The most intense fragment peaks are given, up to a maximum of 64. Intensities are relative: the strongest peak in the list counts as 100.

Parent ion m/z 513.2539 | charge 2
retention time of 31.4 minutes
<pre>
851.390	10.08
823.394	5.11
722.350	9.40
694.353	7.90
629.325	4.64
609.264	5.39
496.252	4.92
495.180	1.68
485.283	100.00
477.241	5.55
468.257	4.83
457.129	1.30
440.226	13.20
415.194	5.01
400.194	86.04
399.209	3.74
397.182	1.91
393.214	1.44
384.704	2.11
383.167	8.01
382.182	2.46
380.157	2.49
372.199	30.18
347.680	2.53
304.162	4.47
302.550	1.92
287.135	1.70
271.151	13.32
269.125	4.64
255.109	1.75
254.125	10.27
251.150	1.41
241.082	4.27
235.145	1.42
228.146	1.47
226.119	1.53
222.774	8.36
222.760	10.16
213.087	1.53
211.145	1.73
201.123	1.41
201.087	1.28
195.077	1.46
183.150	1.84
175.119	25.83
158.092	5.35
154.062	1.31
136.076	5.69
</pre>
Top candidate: (pyro)-QERDPIER - high
PTMs: cyclisation to pyroglutamate on the N-terminus
Calculated mass: 1024.4938 Da
Explained intensity: 22%
Bond coverage: 5 of 7
Observed mass: 1024.493 Da
Assigned peaks: 175.119 [y1] | 851.390 [b7] | 722.350 [b6] | 694.353 [a6] | 609.264 [b5] | 158.092 [y1-NH3] | 823.394 [a7] | 629.325 [y5] | 304.162 [y2] | 241.082 [b2] | 380.157 [b3-NH3] | 384.704 [y6-NH3 2+] | 397.182 [b3] | 287.135 [y2-NH3] | 495.180 [b4-NH3] | 213.087 [a2] | 393.214 [y6 2+]

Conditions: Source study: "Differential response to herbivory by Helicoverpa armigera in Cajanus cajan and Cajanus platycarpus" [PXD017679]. Taxonomy: Cajanus cajan. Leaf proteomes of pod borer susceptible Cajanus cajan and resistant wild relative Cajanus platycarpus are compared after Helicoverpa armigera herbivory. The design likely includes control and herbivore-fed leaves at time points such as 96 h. Recorded for this sample: material: leaf. The digest was prepared with trypsin. MS instrument: Q Exactive HF.